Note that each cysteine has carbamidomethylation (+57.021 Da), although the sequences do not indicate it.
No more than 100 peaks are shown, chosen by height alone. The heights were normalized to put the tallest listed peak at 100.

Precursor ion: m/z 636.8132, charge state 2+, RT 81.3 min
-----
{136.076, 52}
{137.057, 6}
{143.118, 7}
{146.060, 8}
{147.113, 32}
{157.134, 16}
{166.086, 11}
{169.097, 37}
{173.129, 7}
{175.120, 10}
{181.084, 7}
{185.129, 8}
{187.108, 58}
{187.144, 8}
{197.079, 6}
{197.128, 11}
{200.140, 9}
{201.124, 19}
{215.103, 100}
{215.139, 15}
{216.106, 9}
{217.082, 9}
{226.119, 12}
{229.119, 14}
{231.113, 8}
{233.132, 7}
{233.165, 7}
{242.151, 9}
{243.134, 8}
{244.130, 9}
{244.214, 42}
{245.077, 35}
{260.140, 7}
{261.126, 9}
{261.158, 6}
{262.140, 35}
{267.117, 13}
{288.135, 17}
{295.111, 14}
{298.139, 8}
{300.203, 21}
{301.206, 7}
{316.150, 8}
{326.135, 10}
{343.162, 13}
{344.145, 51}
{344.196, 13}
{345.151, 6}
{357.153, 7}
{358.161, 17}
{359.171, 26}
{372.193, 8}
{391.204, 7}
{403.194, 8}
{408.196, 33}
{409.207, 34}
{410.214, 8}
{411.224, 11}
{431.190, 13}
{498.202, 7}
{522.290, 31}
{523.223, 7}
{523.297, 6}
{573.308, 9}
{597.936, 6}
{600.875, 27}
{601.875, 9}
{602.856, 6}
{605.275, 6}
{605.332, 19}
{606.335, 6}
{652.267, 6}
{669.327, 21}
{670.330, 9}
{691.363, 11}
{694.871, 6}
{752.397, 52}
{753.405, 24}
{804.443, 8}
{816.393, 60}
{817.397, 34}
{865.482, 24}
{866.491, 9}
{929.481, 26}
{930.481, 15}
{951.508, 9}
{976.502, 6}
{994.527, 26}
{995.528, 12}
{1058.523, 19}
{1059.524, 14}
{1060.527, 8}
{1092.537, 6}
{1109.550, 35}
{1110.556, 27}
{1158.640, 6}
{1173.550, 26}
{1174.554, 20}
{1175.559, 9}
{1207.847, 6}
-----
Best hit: VDELFM(+15.99)LFDK, 99%
Modified residues: oxidation on M6; Theoretical neutral mass: 1271.6108 Da; Cleavages seen: 9 of 9; Protein match: Spatacsin C-terminal domain-containing protein (EHI_196980, C4LVB6); Protein positions: 519-528; Taxon: Entamoeba histolytica; Observed mass: 1271.612 Da; Residues whose order the peaks leave open: none
Explained peaks: y1 = 147.11 | a2 = 187.11 | b2 = 215.10 | b2 13C = 216.11 | y2-H2O = 244.13 | y2 = 262.14 | a3 = 316.15 | b3-H2O = 326.14 | b3 = 344.15 | b3 13C = 345.15 | int(DEL) = 358.16 | int(LFM(+15.99)) = 408.20 | y3 = 409.21 | y3 13C = 410.21 | y4 = 522.29 | int(M(+15.99)LFD) = 523.22 | y4 13C = 523.30 | y5-CH4SO = 605.33 | y5-CH4SO 13C = 606.34 | y5 = 669.33 | y5 13C = 670.33 | y6-CH4SO = 752.40 | y6-CH4SO 13C = 753.41 | y6 = 816.39 | y6 13C = 817.40 | y7-CH4SO = 865.48 | y7-CH4SO 13C = 866.49 | y7 = 929.48 | y7 13C = 930.48 | y8-CH4SO = 994.53 | y8-CH4SO 13C = 995.53 | y8 = 1058.52 | y8 13C = 1059.52 | y8 13C2 = 1060.53 | y9-CH4SO = 1109.55 | y9-CH4SO 13C = 1110.56 | y9 = 1173.55 | y9 13C = 1174.55 | y9 13C2 = 1175.56

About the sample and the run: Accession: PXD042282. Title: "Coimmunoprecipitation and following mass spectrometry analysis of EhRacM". Origin (species): Entamoeba histolytica HM-1:IMSS. DSP crosslinking, anti-HA agarose immunoprecipitation, HA-peptide elution; SP3 cleanup, reduction/alkylation, on-bead trypsin digestion; nanoLC C18 reverse-phase, Orbitrap Fusion Lumos DDA with HCD; Mascot/Scaffold search. Sample conditions: strain: HM-1:IMSS; material: trophozoites; genotype: HA-EhRacM overexpression; treatment: DSP crosslinking; medium: BIS medium; extract: anti-HA co-immunoprecipitation eluate. Protease for the digest: trypsin. The spectra were recorded on Orbitrap Fusion Lumos.